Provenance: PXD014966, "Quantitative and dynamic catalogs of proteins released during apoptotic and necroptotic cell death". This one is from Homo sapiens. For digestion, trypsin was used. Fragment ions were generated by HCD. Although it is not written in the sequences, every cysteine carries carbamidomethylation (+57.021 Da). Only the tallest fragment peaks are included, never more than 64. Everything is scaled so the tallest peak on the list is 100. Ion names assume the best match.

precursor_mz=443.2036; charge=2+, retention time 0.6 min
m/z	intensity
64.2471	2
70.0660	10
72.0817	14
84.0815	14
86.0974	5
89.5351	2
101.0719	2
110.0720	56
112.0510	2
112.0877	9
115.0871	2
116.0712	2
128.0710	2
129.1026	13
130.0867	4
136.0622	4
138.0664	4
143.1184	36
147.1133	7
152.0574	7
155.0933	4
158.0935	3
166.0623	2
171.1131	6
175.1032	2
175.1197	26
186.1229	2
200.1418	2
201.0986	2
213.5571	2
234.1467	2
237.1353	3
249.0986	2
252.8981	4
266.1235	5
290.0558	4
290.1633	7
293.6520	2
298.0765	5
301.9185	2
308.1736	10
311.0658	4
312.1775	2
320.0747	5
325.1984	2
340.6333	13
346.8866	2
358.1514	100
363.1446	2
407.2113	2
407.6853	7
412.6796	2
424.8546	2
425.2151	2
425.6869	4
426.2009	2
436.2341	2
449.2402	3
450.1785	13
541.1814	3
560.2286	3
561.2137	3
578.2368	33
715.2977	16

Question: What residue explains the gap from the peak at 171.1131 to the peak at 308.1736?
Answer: The residue matching the gap of 137.0605 is histidine (H), residue mass 137.0589.

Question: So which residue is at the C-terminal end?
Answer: R = arginine.

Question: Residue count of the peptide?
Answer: Peptide length = 7 residues.

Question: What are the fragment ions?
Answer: 175.1197: y1; 450.1785: y3; 578.2368: y4; 715.2977: y5; 358.1514: y5++; 407.6853: y6++; 171.1131: b2; 308.1736: b3; 436.2341: b4; 158.0935: y1-NH3; 560.2286: y4-H2O; 561.2137: y4-NH3; 290.1633: b3-H2O; 143.1184: a2; 237.1353: internal VH; 266.1235: internal HQ; 541.1814: internal HQCD; 72.0817: V immonium; 101.0719: Q immonium; 110.0720: H immonium; 112.0877: R-NH3 immonium

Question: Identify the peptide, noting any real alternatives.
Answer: AVHQCDR
Conf.: confident

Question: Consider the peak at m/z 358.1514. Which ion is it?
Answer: The signal at m/z 358.1514 corresponds to y5++, namely the last 5 residues (HQCDR), charge 2+.

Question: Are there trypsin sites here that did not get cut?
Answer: Zero.

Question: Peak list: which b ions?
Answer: b2, b3 and b4.